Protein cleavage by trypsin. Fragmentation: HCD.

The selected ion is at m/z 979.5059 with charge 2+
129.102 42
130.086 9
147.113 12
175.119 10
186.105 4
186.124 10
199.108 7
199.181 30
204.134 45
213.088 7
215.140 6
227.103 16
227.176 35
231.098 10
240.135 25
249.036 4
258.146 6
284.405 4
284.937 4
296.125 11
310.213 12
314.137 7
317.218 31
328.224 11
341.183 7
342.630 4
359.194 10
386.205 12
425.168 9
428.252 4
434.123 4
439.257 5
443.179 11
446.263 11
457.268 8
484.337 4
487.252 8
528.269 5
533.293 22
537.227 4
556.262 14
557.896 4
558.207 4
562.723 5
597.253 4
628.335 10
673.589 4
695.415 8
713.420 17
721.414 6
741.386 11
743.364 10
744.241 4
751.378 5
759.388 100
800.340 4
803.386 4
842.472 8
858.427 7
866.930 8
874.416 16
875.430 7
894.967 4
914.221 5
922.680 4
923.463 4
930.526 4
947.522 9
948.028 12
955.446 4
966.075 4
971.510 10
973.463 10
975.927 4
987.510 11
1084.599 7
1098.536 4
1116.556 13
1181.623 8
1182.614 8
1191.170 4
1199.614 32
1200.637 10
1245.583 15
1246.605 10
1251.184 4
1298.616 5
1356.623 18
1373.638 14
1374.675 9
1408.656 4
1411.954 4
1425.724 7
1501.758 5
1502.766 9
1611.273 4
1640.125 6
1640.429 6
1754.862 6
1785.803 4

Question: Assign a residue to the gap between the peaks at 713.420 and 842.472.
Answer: Gap: 129.052 | Match: glutamate (E) | Residue mass: 129.043

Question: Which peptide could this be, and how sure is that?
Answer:
- LLTEKQEELDPESELGK, probability 0.99

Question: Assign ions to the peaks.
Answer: 129.102 y1-H2O+, 130.086 y1-NH3+, 147.113 y1+, 186.124 y2-H2O+, 199.108 internal PE-CO, 199.181 a2+, 204.134 y2+, 213.088 internal DP, 215.140 internal LT, 227.103 internal PE, 227.176 b2+, 231.098 internal TE, 240.135 internal EK-H2O, 258.146 internal EK, 296.125 internal PES-H2O, 310.213 b3-H2O+, 314.137 internal PES, 317.218 y3+, 328.224 b3+, 341.183 internal TEK-H2O, 359.194 internal TEK, 386.205 internal EKQ, 428.252 y4-H2O+, 439.257 b4-H2O+, 443.179 internal PESE, 446.263 y4+, 457.268 b4+, 487.252 internal TEKQ, 533.293 y5+, 556.262 internal PESEL, 695.415 b6-H2O+, 713.420 b6+, 741.386 y7-H2O+, 751.378 y13++, 759.388 y7+, 842.472 b7+, 874.416 y8+, 971.510 b8+, 987.510 y9+, 1084.599 b9+, 1098.536 y10-H2O+, 1116.556 y10+, 1181.623 b10-H2O+, 1199.614 b10+, 1245.583 y11+, 1356.623 y12-NH3+, 1373.638 y12+, 1425.724 b12+, 1501.758 y13+, 1502.766 y13+ 13C, 1754.862 b15+